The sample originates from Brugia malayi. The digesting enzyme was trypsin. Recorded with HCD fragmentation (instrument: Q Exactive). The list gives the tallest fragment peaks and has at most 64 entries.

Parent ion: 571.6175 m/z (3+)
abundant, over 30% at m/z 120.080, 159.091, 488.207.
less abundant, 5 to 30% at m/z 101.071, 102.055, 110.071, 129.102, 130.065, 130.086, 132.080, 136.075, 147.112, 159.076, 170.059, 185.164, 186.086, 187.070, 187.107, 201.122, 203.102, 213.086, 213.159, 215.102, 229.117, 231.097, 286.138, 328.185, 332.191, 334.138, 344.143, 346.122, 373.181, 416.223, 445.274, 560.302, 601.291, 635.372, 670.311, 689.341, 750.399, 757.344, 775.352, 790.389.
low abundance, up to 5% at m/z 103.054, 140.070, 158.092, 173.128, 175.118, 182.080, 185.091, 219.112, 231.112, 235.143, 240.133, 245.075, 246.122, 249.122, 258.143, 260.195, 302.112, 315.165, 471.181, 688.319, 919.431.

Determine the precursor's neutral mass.
Multiplying (m/z − 1.00728) by 3 gives a neutral mass of 1711.831 Da.

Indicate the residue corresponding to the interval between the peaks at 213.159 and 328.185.
The two peaks differ by 115.026; this matches aspartate (D), residue mass 115.027.

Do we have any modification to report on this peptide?
No, none to report.

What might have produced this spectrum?
IVDAFFTETEDLGQK (99%)

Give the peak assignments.
147.112  y(1) +K
332.191  y(3) +GQ
445.274  y(4) +L
560.302  y(5) +D
689.341  y(6) +E
790.389  y(7) +T
919.431  y(8) +E
213.159  b(2) +IV
328.185  b(3) +D
129.102  y(1)-H2O
130.086  y(1)-NH3
258.143  y(2)-NH3
315.165  y(3)-NH3
185.164  a(2)
286.138  int VDA
334.138  int DAF
346.122  int TED
101.071  immonium Q
102.055  immonium E
120.080  immonium F

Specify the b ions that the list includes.
b2 and b3.

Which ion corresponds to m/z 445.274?
For m/z 445.274, the assignment is y(4): the last 4 residues (LGQK), charge 1+.

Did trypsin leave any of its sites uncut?
The peptide contains none.